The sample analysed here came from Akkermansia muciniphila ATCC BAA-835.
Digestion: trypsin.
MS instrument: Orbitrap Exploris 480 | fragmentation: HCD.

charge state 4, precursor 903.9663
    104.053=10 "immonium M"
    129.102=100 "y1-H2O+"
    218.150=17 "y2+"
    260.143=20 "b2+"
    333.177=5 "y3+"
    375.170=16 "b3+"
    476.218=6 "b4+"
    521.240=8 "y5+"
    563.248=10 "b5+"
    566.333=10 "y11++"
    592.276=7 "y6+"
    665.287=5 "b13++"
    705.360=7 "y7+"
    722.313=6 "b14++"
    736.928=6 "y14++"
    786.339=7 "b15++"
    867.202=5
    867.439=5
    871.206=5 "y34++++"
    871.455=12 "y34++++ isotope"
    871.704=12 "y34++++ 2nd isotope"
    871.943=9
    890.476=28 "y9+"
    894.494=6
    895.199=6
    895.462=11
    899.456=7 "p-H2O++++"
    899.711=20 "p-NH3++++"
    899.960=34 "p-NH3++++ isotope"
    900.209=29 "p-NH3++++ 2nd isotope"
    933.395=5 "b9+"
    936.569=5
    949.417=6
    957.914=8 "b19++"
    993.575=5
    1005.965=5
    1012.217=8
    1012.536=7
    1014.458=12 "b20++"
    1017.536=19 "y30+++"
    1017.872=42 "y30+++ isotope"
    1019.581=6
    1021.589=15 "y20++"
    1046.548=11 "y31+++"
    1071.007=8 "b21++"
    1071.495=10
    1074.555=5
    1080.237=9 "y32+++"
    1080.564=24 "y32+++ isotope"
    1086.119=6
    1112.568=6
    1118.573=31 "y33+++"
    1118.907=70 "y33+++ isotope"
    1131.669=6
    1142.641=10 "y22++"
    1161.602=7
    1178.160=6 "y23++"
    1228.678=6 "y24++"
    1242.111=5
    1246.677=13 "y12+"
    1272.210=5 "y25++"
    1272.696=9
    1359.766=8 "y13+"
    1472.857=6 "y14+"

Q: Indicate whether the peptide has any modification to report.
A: No, none to report.

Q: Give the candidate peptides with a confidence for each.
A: MKDTSPSADHSTANQGNTALILIDLKGKLAGMDAK
Estimated confidence: 0.99
Could also be: none close